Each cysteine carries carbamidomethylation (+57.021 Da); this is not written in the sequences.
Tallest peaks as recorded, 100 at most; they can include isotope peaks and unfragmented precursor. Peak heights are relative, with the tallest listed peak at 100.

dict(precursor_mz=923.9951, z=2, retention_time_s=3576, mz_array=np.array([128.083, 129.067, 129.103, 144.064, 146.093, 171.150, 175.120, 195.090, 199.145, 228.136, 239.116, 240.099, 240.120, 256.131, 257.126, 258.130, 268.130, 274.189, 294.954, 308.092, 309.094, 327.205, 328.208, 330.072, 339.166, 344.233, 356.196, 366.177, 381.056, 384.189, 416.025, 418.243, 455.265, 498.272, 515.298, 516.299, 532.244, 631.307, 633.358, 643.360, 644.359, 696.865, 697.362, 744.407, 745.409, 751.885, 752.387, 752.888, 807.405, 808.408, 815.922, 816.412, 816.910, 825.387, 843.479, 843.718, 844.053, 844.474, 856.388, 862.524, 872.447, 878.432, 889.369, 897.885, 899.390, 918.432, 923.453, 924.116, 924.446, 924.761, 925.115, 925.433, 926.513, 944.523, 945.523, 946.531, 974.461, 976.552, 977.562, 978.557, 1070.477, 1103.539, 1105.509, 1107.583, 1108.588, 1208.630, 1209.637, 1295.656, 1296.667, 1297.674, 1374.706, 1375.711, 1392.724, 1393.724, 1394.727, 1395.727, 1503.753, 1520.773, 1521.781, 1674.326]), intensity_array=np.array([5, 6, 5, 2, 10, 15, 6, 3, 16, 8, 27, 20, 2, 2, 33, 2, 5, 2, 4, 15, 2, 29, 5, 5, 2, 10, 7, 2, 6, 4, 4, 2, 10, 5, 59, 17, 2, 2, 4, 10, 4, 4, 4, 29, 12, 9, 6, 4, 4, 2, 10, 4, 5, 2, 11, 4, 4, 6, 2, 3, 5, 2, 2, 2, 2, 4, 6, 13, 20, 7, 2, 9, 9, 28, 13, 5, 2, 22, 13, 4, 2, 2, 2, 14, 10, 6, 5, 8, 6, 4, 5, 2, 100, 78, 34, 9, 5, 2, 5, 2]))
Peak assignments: 171.15 a2, 175.12 y1, 199.15 b2, 228.14 int(VQ), 257.13 int(QQ), 258.13 int(QQ) iso1, 274.19 y2, 327.21 b3, 328.21 b3 iso1, 356.20 int(VQQ), 384.19 int(TQPG), 418.24 y4, 455.27 b4, 498.27 y5-NH3, 515.30 y5, 516.30 y5 iso1, 643.36 y6, 644.36 y6 iso1, 696.87 y13^2, 697.36 y13^2 iso1, 744.41 y7, 745.41 y7 iso1, 751.89 y14-H2O^2, 752.39 y14-H2O^2 iso1, 752.89 y14-H2O^2 iso2, 815.92 y15-H2O^2, 816.41 y15-NH3^2, 816.91 y15-NH3^2 iso1, 843.48 y8, 926.51 y9-H2O, 944.52 y9, 945.52 y9 iso1, 946.53 y9 iso2, 1107.58 y10, 1108.59 y10 iso1, 1208.63 y11, 1209.64 y11 iso1, 1295.66 y12, 1296.67 y12 iso1, 1297.67 y12 iso2, 1374.71 y13-H2O, 1375.71 y13-H2O iso1, 1392.72 y13, 1393.72 y13 iso1, 1394.73 y13 iso2, 1395.73 y13 iso3, 1503.75 y14-NH3, 1520.77 y14
Candidate: VVQQPSTYTVTQPGSVR
Assignment confidence: 99%
PTMs: none
Chemical formula: C80H131N23O27
Calculated monoisotopic mass: 1845.9585 Da
Precursor error: +9.3 ppm
Explained intensity: 69%
Bonds covered: 14 of 16
Source protein: Uncharacterized protein (8025896, B7P7W2)
Position in protein: 31-47
Precursor neutral mass: 1845.976 Da

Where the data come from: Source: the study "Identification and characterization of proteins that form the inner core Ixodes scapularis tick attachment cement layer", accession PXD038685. The study covers Ixodes scapularis and Oryctolagus cuniculus. Sample details: extract: urea protein extract, trypsin digest. Protein digestion was performed with trypsin. MS used: Q Exactive HF.